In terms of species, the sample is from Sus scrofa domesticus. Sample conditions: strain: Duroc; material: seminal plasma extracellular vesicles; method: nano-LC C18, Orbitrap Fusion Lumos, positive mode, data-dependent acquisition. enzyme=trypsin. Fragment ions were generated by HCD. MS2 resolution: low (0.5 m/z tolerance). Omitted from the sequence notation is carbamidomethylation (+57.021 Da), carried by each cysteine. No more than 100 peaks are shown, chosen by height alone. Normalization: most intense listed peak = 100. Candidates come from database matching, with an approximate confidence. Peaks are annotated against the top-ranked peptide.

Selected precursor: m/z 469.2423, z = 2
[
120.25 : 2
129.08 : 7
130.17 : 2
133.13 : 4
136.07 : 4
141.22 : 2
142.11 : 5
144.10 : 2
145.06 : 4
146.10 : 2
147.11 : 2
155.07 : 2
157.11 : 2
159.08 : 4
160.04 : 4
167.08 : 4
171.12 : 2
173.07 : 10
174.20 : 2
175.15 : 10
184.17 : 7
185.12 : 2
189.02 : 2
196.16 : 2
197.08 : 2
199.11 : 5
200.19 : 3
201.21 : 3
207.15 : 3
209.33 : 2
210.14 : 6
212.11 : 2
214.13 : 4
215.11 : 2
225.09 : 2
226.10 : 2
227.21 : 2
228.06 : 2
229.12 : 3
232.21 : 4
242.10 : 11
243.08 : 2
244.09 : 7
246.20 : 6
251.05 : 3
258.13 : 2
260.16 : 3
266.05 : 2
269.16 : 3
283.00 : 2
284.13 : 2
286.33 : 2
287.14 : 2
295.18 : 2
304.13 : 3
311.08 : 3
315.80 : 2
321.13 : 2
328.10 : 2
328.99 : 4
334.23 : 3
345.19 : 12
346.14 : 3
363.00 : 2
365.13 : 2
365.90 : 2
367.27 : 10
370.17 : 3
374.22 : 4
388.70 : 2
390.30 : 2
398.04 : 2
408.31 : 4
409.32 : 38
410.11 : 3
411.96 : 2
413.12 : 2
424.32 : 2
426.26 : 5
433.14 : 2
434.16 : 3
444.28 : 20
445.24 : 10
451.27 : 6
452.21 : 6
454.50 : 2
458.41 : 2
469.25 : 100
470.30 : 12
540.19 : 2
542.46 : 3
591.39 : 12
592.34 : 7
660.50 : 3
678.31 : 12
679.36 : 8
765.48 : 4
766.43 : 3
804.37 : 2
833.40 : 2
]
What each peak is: a2 = 145.06; b2-H2O = 155.07; y1-H2O = 157.11; b2 = 173.07; y1 = 175.15; y2-NH3 = 229.12; b3-H2O = 242.10; y2 = 246.20; b3 = 260.16; y3 = 345.19; y4 = 444.28; y5 = 591.39; y6 = 678.31; y7 = 765.48
ID: DGSSFVVAR
ID confidence: 0.99
Cleavages seen: 7 of 8
From protein: Golgi-associated plant pathogenesis-related protein 1 (GLIPR2, A0A5G2QSD6)
Protein positions: 173-181
Species: Sus scrofa
Precursor neutral mass: 936.470 Da
Specificity: one end was not made by the enzyme
Order taken from the database: D1-G2